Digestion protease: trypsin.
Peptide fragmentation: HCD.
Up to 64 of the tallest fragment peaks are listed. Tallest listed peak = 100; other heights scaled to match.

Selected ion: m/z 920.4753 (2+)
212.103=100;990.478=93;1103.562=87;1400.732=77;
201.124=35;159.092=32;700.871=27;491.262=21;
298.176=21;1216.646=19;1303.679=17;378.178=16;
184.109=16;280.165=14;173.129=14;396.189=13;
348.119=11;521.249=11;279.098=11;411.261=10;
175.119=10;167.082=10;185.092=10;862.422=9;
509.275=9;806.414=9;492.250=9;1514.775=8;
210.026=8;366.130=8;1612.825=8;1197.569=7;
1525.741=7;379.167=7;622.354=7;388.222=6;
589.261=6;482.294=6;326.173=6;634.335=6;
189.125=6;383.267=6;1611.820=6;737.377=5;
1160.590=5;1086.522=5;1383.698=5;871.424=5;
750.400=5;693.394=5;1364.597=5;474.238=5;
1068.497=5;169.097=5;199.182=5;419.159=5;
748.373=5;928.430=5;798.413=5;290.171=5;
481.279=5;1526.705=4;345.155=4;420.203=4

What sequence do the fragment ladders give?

The precursor at m/z 920.4753, charge 2+, has a neutral mass of 1838.936 Da.

Reading from the C-terminal end, the y series starts at water plus a proton (19.018):
y1 175.119: +156.101 = R
y3 420.203: +245.084 = maybe M + N; order not shown
y4 521.249: +101.046 = T
y5 634.335: +113.086 = L/I
y6 748.373: +114.038 = N
y7 862.422: +114.049 = N
y? 990.478: +128.056 = maybe Q, or A + G; order not shown
y? 1103.562: +113.084 = L/I
y? 1216.646: +113.084 = L/I
y? 1303.679: +87.033 = S
y? 1400.732: +97.053 = P
y? 1514.775: +114.043 = N
y? 1611.820: +97.045 = P
The whole peptide (MH+) lies 228.12 above the last y ion, matching maybe D + L/I, or E + V; order not shown

With a proton (1.007) as the starting point, the b ladder from the N-terminus reads:
b? 326.173: +325.166 = residues not identified by this step
b? 737.377: +411.204 = residues not identified by this step

Partial sequence: [228.12 Da]PNPSLL[128.056 Da]NNLT[245.084 Da]R. I and L are not distinguished.

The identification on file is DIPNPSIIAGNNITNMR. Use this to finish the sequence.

228.12 Da is DI, whose residues add up to 228.111.
128.056 Da is AG, whose residues add up to 128.059.
245.084 Da is NM, whose residues add up to 245.083.
Peptide mass: 1838.931 Da (calculated).

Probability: 0.99
Explained peaks:
| m/z | ion |
|---|---|
| 167.082 | int. PS-H2O |
| 175.119 | y1 |
| 184.109 | int. PN-CO |
| 185.092 | int. PS |
| 201.124 | a2 |
| 212.103 | int. PN |
| 298.176 | a3 |
| 326.173 | b3 |
| 396.189 | int. PNPS |
| 411.261 | int. PSII |
| 420.203 | y3 |
| 482.294 | int. PSIIA |
| 509.275 | int. PNPSI |
| 521.249 | y4 |
| 622.354 | int. PNPSII |
| 634.335 | y5 |
| 700.871 | y13++ |
| 737.377 | b7 |
| 748.373 | y6 |
| 806.414 | y15++ |
| 862.422 | y7 |
| 990.478 | y9 |
| 1103.562 | y10 |
| 1216.646 | y11 |
| 1303.679 | y12 |
| 1383.698 | y13-NH3 |
| 1400.732 | y13 |
| 1514.775 | y14 |
| 1611.820 | y15 |
| 1612.825 | y15 13C |